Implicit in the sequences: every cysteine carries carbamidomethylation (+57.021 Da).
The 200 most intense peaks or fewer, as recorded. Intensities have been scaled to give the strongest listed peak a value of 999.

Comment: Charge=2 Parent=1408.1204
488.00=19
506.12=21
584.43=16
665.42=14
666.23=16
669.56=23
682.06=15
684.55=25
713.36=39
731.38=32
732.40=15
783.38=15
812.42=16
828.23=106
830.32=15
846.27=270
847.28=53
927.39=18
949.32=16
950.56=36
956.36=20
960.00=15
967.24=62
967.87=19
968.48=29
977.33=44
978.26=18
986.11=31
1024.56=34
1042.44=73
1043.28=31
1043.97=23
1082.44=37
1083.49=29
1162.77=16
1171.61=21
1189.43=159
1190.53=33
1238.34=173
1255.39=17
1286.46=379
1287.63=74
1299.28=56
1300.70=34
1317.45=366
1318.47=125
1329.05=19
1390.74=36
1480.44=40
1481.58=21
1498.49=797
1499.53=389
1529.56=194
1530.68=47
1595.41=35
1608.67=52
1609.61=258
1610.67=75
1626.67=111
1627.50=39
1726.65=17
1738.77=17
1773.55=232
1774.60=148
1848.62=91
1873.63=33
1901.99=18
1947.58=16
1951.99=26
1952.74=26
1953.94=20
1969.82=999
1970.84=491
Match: GPADFGWDPVFQPDGFDQTYAEMPK (confidence 90%)
PTMs: none; Molecular formula: C130H175N29O40S; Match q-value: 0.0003; Measured neutral mass: 2814.226 Da
Peaks accounted for:
967.24	y8
1082.44	y9
1286.46	y11
1498.49	y13
1626.67	y14
1773.55	y15
1969.82	y17
1238.34	y21^2+
731.38	b7
846.27	b8
1042.44	b10
1189.43	b11
1317.45	b12
1529.56	b14
1848.62	b17
1608.67	y14-H2O
1609.61	y14-NH3
1952.74	y17-NH3
828.23	b8-H2O
732.40	b7 M+1
847.28	b8 M+1
1043.28	b10 M+1
1083.49	y9 M+1
1190.53	b11 M+1
1287.63	y11 M+1
1318.47	b12 M+1
1499.53	y13 M+1
1530.68	b14 M+1
1610.67	y14-NH3 M+1
1627.50	y14 M+1
1774.60	y15 M+1
1970.84	y17 M+1

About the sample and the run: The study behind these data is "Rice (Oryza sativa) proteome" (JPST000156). Source species: Oryza sativa. Sample details: material: undifferentiated cultured cells; extract: tryptic digest. Digested with trypsin. Instrument of acquisition: LTQ Orbitrap. Fragment masses are of low resolution, good to about 0.5 m/z.